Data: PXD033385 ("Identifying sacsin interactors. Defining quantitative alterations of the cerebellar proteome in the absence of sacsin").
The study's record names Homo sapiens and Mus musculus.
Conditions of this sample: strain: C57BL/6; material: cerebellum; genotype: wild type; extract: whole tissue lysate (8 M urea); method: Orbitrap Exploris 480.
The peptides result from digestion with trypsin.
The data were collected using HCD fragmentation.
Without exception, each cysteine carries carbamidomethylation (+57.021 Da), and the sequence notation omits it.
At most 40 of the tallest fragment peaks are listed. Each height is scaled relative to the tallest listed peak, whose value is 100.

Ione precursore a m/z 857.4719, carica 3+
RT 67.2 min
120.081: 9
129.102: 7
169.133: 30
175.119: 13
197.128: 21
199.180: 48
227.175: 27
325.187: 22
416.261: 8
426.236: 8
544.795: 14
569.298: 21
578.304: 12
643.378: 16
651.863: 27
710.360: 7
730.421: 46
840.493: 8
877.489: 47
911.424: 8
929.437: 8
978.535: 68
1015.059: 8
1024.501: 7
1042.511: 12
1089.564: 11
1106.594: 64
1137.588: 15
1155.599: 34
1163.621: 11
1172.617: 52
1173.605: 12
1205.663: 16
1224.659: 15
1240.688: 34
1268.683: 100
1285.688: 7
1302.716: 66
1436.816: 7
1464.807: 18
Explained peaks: 175.12 is y1 +R, 416.26 is y3 +QI, 730.42 is y6 +SNL, 877.49 is y7 +F, 978.54 is y8 +T, 1106.59 is y9 +Q, 1205.66 is y10 +V, 1302.72 is y11 +P, 651.86 is y11++, 1015.06 is y17++, 1172.62 is y20++ +EGE, 227.18 is b2 +LL, 1155.60 is b10, 578.30 is b10++, 1268.68 is b11 +I, 1464.81 is b13 +PV, 1089.56 is y9-NH3, 544.80 is y9-H2O++, 1285.69 is y11-NH3, 1137.59 is b10-H2O, 569.30 is b10-H2O++, 199.18 is a2, 1240.69 is a11, 1436.82 is a13, 169.13 is int(PV-CO), 197.13 is int(PV), 325.19 is int(PVQ), 426.24 is int(PVQT), 120.08 is imm F
Ranking:
* LLEGEENRITIPVQTFSNLQIR 0.99
PTMs: none
Elemental formula: C113H188N32O36
Calculated monoisotopic mass: 2569.3864 Da
Matched intensity: 89%
Bonds covered: 11 of 21
Stretches of unproven order: E3-E5, E6-T10, S17-L19, Q20-I21